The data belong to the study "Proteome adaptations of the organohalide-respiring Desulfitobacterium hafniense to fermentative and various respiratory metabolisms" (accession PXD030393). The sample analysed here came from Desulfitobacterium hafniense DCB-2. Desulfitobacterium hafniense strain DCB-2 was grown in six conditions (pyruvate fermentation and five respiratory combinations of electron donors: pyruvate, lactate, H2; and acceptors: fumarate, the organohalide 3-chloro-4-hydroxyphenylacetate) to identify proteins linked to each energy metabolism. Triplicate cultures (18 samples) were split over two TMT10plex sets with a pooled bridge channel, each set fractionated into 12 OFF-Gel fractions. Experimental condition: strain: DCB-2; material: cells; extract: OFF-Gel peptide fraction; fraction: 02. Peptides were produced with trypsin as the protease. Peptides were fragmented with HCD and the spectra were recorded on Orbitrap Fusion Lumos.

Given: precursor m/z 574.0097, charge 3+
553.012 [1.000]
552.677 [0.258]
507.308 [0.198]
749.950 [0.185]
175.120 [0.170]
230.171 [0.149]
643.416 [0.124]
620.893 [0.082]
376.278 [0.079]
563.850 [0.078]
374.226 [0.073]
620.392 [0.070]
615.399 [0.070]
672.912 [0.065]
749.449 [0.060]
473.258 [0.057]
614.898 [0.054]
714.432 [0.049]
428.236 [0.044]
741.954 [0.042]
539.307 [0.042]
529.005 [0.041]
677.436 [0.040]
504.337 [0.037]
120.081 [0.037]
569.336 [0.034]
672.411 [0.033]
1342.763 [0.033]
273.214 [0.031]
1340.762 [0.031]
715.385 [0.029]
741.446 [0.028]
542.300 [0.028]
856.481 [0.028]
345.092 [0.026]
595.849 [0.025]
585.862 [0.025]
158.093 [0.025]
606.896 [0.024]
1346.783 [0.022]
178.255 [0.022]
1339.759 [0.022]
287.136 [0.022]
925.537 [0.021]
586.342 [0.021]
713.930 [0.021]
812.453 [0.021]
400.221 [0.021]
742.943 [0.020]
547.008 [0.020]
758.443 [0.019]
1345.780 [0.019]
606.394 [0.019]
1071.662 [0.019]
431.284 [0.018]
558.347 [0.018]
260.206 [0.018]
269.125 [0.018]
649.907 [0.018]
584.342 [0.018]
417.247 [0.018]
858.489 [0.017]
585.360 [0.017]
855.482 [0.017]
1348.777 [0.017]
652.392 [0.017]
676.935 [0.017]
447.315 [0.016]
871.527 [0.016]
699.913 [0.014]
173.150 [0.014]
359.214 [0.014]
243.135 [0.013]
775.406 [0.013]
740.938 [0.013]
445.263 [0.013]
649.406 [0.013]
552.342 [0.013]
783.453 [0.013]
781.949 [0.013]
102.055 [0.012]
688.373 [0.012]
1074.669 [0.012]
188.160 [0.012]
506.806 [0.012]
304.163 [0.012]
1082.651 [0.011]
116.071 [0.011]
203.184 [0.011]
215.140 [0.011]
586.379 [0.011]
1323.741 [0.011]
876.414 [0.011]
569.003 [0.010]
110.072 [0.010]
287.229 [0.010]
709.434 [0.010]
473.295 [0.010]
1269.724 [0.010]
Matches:
  [+229.1629]-M[+15.9949]DK[+229.1629]LDLILER (45%)
  [+229.1629]-M[+15.9949]DK[+229.1629]LDIILER (45%)
Measured neutral mass: 1719.007 Da
Peak annotations, taking the likeliest candidate:
175.12	y1
304.16	y2
417.25	y3
643.42	y5
758.44	y6
871.53	y7
614.90	y8 2+
672.41	y9 2+
539.31	b5 2+
595.85	b6 2+
652.39	b7 2+
158.09	y1-NH3
287.14	y2-NH3
400.22	y3-NH3
428.24	b2-CH4SO
552.68	precursor-CH4SO 3+
102.06	E immonium
230.17	intact tag
615.40	y8 2+ 13C